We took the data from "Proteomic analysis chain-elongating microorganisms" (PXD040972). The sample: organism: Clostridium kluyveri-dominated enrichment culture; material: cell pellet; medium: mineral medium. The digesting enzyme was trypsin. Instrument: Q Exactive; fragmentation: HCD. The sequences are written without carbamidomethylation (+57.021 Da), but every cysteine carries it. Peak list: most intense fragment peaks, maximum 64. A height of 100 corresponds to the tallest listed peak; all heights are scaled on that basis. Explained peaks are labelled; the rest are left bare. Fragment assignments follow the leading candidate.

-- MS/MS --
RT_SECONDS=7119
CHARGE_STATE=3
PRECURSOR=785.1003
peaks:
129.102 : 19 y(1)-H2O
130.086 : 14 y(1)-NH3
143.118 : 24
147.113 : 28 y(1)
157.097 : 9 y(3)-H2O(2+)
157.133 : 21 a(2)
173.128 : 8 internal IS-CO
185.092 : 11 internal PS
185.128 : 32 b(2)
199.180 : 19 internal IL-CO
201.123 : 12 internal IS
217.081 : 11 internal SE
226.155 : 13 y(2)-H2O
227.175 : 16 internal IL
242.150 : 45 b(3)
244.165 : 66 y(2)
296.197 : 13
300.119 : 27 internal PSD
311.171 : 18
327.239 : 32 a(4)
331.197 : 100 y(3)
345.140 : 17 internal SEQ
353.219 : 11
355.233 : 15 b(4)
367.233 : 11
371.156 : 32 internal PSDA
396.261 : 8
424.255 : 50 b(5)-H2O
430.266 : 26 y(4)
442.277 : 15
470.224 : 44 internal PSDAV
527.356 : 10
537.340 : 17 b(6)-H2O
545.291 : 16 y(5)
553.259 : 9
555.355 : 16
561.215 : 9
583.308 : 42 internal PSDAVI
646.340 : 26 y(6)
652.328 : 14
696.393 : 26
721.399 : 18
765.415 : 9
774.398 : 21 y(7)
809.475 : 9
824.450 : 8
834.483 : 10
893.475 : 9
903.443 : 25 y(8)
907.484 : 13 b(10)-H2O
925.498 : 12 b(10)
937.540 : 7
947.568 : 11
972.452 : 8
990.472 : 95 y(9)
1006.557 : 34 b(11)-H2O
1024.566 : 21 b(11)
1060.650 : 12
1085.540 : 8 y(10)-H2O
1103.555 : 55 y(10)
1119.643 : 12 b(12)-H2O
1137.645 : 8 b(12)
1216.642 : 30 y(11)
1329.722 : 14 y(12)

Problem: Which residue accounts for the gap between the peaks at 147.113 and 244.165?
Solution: A difference of 97.052 is observed; it matches proline (P), residue mass 97.053.

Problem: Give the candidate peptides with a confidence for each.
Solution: LAGISIPSDAVILLSEQTDVSPK
Match probability: 99%

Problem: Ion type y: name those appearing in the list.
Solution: y1, y2, y3, y4, y5, y6, y7, y8, y9, y10, y11 and y12.

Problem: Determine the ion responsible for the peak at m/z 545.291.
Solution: What appears at m/z 545.291 is y(5), namely the last 5 residues (DVSPK), charge 1+.